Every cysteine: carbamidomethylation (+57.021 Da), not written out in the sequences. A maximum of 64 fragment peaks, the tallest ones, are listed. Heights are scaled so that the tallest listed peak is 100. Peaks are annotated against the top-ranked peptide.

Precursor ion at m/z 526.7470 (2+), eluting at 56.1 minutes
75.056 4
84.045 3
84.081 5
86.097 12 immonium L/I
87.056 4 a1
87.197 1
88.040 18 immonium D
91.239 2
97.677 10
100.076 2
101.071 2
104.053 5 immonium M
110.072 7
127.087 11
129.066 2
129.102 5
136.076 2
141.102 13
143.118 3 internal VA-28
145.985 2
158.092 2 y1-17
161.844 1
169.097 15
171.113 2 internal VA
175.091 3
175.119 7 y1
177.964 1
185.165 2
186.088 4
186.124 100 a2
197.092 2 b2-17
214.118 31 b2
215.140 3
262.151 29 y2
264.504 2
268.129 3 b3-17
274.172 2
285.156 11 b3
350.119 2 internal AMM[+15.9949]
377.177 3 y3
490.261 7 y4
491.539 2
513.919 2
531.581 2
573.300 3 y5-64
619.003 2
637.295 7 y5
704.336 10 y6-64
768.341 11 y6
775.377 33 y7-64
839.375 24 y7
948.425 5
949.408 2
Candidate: NVAMM[+15.9949]IDSR
ID confidence: 98%
Also possible: none
Error: +0.4 ppm
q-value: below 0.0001
From protein: Mitochondrial RNA binding complex 1 subunit (LtaPh_3327400, A0A640KWS6)
Species: Leishmania tarentolae
Precursor neutral mass: 1051.479 Da
Residues the ladder does not order: N1-V2

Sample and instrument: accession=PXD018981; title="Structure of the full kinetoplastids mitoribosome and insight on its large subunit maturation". The study covers Leishmania tarentolae and Trypanosoma cruzi cruzi. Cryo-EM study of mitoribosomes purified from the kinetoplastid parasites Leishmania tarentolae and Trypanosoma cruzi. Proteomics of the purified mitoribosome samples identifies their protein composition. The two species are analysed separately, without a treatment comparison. Proteolysis was carried out with trypsin. The spectra come from Q Exactive, and fragmentation was by HCD.